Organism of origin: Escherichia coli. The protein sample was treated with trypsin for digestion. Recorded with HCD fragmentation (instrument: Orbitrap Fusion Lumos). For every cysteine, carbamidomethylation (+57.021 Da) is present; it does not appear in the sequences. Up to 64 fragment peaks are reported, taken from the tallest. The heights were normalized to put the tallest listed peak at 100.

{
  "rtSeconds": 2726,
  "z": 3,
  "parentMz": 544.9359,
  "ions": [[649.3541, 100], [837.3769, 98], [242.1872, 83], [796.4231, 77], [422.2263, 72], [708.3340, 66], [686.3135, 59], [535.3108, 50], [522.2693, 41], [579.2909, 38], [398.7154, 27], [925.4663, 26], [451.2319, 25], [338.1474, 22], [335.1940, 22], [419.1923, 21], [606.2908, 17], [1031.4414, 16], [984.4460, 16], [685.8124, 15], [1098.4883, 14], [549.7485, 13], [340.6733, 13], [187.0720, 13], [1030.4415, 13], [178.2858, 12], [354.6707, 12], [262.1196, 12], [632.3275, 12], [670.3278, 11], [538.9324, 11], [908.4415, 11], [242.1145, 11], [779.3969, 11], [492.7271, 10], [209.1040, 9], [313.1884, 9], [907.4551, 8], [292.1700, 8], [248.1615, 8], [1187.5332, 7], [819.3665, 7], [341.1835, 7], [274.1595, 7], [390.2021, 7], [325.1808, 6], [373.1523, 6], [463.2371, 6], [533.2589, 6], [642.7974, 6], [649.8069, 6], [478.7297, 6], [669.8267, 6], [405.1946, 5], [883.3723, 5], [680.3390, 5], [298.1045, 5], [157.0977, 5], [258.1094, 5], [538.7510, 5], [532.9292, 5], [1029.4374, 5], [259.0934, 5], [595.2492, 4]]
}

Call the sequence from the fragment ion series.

Precursor (3+) at m/z 544.9359: neutral mass 1631.786 Da.

In the y series, reading runs from the C-terminus and begins at water plus a proton (19.018):
y2 248.1615: +229.1437 = possibly K + T (order not shown)
y3 335.1940: +87.0325 = S
y4 422.2263: +87.0323 = S
y5 535.3108: +113.0845 = L/I
y6 649.3541: +114.0433 = N
y7 796.4231: +147.0690 = F
y8 925.4663: +129.0432 = E
How far from the last y ion to MH+? 707.33 = a stretch that the mass alone does not identify

b ions in order from the N-terminus, measured from a proton (1.007):
b2 209.1040: +208.0967 = possibly A + H (order not shown)
b3 338.1474: +129.0434 = E
b4 451.2319: +113.0845 = L/I
b5 522.2693: +71.0374 = A
b6 579.2909: +57.0216 = G
b7 708.3340: +129.0431 = E
b8 837.3769: +129.0429 = E
b9 984.4460: +147.0691 = F
b10 1098.4883: +114.0423 = N

Sequence with mass gaps: {208.0967}ELAGEEFNLSS{229.1437}. L stands for leucine or isoleucine, which have the same mass.

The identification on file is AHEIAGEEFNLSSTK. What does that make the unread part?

208.0967 Da is AH, whose residues add up to 208.096.
229.1437 Da is TK, whose residues add up to 229.143.
Peptide mass: 1631.779 Da (calculated).

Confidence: 99%
Peaks accounted for:
187.0720  internal GE
209.1040  b2
248.1615  y2
258.1094  internal AGE
259.0934  internal EE
262.1196  internal FN
325.1808  y6(2+)
335.1940  y3
338.1474  b3
354.6707  b7(2+)
390.2021  y7-NH3(2+)
398.7154  y7(2+)
419.1923  b8(2+)
422.2263  y4
451.2319  b4
463.2371  y8(2+)
492.7271  b9(2+)
522.2693  b5
535.3108  y5
538.9324  p-H2O(3+)
549.7485  b10(2+)
579.2909  b6
606.2908  b11(2+)
632.3275  y6-NH3
649.3541  y6
649.8069  b12(2+)
680.3390  a7
708.3340  b7
779.3969  y7-NH3
796.4231  y7
819.3665  b8-H2O
837.3769  b8
907.4551  y8-H2O
908.4415  y8-NH3
925.4663  y8
984.4460  b9
1098.4883  b10